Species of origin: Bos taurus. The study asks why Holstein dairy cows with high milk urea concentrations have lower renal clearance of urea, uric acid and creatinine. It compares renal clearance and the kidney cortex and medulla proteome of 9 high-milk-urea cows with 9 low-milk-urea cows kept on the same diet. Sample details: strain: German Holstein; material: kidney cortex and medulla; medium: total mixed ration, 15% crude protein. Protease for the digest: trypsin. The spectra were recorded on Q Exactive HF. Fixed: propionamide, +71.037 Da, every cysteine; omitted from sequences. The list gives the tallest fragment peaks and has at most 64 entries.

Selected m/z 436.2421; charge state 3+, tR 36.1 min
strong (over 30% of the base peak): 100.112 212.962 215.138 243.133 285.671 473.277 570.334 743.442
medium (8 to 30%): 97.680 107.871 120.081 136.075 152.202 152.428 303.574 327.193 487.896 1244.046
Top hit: LEAQPPTPGQLR
Chance of being right: 90%
Elemental formula: C57H95N17O18; Precursor error: +0.3 ppm; Explained intensity: 42%; Bonds covered: 3 of 11; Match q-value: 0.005; Precursor neutral mass: 1305.704 Da; Residues the ladder does not order: L1-E2, A3-T7, G9-R12
Annotation: y4 473.277 | y5 570.334 | y5++ 285.671 | b2 243.133 | y6-H2O++ 327.193 | a2 215.138